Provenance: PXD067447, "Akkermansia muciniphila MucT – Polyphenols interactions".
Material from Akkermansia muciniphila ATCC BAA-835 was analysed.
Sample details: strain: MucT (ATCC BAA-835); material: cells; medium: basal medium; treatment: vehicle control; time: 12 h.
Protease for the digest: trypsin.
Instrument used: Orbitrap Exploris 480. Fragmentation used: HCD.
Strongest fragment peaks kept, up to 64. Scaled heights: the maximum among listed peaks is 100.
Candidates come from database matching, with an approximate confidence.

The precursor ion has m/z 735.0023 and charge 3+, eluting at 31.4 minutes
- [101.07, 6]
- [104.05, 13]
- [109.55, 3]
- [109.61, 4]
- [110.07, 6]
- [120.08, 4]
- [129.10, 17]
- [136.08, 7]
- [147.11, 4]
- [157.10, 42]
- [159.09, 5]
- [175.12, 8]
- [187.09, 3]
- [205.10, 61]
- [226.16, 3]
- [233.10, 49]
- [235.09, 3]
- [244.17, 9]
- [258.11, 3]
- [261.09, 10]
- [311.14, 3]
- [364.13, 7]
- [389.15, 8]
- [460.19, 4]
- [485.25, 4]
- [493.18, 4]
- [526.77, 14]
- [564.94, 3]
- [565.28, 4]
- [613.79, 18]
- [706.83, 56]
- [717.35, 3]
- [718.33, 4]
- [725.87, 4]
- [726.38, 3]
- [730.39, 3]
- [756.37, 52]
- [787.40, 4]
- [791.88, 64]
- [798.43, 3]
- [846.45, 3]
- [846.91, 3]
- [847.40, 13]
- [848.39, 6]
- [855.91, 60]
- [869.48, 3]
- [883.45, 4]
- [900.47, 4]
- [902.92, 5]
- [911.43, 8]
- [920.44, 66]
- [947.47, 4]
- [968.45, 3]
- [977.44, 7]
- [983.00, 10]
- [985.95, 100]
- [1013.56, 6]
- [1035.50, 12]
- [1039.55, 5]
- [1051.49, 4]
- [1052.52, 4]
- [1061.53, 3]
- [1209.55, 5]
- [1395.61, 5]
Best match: TMMEQAVWC(+71.04)PANREYFR
Estimated probability: 0.90
PTMs: propionamide on C9 | Precursor error: +1.9 ppm | Matched intensity: 78% | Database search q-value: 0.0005 | Source protein: L-fucose isomerase (fucI, B2UN39) | Protein positions: 425-441 | Taxon: Akkermansia muciniphila | Precursor neutral mass: 2201.985 Da
Explained peaks: y1 +R = 175.12 | y3 +YF = 485.25 | y8²⁺ = 526.77 | y9²⁺ +C(+71.04) = 613.79 | y10²⁺ +W = 706.83 | y11²⁺ +V = 756.37 | y12²⁺ +A = 791.88 | y13²⁺ +Q = 855.91 | y14²⁺ +E = 920.44 | y15²⁺ +M = 985.95 | b2 +TM = 233.10 | b3 +M = 364.13 | b4 +E = 493.18 | y8-NH3 = 1035.50 | y9-NH3 = 1209.55 | y10-NH3 = 1395.61 | y13-H2O²⁺ = 846.91 | y13-NH3²⁺ = 847.40 | y14-H2O²⁺ = 911.43 | y15-NH3²⁺ = 977.44 | a2 = 205.10 | int. EQ = 258.11 | int. ME = 261.09 | int. MEQ = 389.15 | int. MEQA = 460.19 | immonium Q = 101.07 | immonium M = 104.05 | immonium F = 120.08 | immonium Y = 136.08 | immonium W = 159.09